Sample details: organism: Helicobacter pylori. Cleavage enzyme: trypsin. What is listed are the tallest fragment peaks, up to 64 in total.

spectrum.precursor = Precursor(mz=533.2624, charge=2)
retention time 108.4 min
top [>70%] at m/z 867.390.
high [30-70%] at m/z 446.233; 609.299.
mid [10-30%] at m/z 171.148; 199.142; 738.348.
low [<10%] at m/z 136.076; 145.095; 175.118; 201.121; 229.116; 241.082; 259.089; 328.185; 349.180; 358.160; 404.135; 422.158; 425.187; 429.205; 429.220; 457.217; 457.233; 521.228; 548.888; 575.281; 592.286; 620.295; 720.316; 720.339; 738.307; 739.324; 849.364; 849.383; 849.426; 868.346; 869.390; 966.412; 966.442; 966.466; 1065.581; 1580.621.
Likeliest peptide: VVEEYPSSR
Confidence: 99%
Other possibilities: n/a
Monoisotopic mass: 1064.5138 Da
Error: -3.4 ppm
Matched intensity: 89%
Bond coverage: 7 of 8
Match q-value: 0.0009
From protein: UPF0323 lipoprotein HP_0232 (HP_0232, O25018)
Location: 64-72
Order not fixed by the main ion series: none
Matched peaks:
175.12 y1
349.18 y3
446.23 y4
609.30 y5
738.35 y6
867.39 y7
966.44 y8
199.14 b2
328.19 b3
457.23 b4
620.30 b5
429.21 y4-NH3
592.29 y5-NH3
720.34 y6-H2O
849.36 y7-H2O
425.19 y7-H2O^2+
171.15 a2
201.12 VE-CO internal
229.12 VE internal
241.08 EE-H2O internal
259.09 EE internal
358.16 VEE internal
422.16 EEY internal
521.23 VEEY internal
136.08 imm(Y)